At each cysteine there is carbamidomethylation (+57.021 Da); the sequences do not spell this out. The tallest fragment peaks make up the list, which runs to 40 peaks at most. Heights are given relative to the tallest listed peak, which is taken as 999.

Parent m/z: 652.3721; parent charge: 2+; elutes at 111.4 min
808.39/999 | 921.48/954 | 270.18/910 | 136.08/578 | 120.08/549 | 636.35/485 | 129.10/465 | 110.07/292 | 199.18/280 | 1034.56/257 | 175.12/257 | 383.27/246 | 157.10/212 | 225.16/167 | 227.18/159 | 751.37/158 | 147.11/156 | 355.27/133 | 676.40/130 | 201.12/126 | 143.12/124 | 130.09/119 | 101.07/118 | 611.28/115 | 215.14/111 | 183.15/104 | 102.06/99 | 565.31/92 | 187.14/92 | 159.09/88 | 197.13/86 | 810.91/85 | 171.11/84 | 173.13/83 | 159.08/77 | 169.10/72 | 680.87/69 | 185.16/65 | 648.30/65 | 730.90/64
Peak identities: {"129.10": "a2", "136.08": "immonium Y", "143.12": "int LG-CO", "157.10": "b2", "171.11": "int LG", "175.12": "y1", "199.18": "int LI-CO", "227.18": "int LI", "270.18": "b3", "355.27": "a4", "383.27": "b4", "565.31": "y4", "636.35": "y5", "751.37": "y6", "808.39": "y7", "921.48": "y8", "1034.56": "y9"}
Candidate sequences:
1. GVLILGDAYNLR | very strong, 99%
Mods: none | Calculated mass: 1302.7296 Da | Precursor mass error: +0.0 ppm | Share of listed intensity explained: 69% | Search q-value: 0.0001 | From protein: Squalene monooxygenase (Sqle, P52019) | Protein positions: 400-411 | Neutral mass: 1302.730 Da | Order taken from the database: G1-V2, Y9-L11

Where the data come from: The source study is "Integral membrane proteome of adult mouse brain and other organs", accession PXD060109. In terms of species, the sample is from Mus musculus. Sample details: genotype: wild type; material: bladder; extract: integral membrane fraction (carbonate-extracted); time: adult. The protein sample was treated with trypsin for digestion.